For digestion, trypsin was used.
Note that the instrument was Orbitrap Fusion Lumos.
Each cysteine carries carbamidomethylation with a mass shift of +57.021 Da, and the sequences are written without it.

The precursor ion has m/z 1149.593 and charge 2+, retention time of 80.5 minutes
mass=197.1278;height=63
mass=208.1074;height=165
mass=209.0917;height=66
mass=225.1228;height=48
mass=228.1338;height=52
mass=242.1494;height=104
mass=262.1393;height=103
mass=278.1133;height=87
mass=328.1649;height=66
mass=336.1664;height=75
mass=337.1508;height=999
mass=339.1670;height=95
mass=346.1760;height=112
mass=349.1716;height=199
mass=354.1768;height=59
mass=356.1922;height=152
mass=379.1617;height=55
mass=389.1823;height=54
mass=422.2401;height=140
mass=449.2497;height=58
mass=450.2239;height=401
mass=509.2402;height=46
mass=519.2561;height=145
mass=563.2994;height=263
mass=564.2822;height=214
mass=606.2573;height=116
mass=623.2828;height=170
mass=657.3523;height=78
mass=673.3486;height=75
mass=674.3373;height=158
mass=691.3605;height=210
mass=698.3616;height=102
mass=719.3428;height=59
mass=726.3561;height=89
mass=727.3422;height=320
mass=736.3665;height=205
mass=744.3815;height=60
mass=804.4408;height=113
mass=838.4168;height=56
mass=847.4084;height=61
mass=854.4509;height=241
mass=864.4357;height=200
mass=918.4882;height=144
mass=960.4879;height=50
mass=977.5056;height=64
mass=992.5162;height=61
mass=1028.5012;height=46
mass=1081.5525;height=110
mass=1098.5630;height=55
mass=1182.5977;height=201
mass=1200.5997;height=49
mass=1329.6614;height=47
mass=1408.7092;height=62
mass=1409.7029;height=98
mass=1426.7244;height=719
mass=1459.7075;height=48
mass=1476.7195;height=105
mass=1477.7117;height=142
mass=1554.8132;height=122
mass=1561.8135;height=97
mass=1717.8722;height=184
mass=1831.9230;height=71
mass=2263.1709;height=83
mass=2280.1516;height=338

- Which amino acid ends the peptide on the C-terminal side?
  It is lysine (K).

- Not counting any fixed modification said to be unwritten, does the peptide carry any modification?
  None to report.

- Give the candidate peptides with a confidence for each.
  {"QPQLNYKPFTYNIQLTSDK": "99%"}

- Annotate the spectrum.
  b2-H2O at 208.11, b2-NH3 at 209.09, int. LN at 228.13, int. QL at 242.15, y2 at 262.14, int. NY at 278.11, int. PFT-H2O at 328.16, b3-H2O at 336.17, b3-NH3 at 337.15, int. PFT at 346.18, y3 at 349.17, b3 at 354.18, int. QLN at 356.19, int. TYN at 379.16, b4-H2O at 449.25, y4 at 450.22, int. PFTY at 509.24, int. QLNY at 519.26, y5 at 563.30, b5-NH3 at 564.28, int. PFTYN at 623.28, y6-H2O at 673.35, y6-NH3 at 674.34, y6 at 691.36, b6-H2O at 726.36, b6-NH3 at 727.34, int. PFTYNI at 736.37, y7 at 804.44, b7-H2O at 854.45, y8 at 918.49, y9 at 1081.55, b9-H2O at 1098.56, y10 at 1182.60, b10-NH3 at 1200.60, y11 at 1329.66, y12-H2O at 1408.71, y12-NH3 at 1409.70, y12 at 1426.72, b12-H2O at 1476.72, b12-NH3 at 1477.71, y13 at 1554.81, y14 at 1717.87, y15 at 1831.92

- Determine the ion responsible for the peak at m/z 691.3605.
  m/z 691.3605, ion y6, the last 6 residues (QLTSDK), charge 1+.

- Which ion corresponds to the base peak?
  m/z 337.1508: b3-NH3, the first 3 residues (QPQ), charge 1+ after loss of ammonia.

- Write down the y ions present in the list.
  y2, y3, y4, y5, y6, y7, y8, y9, y10, y11, y12, y13, y14 and y15.

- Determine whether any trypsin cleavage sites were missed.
  Zero.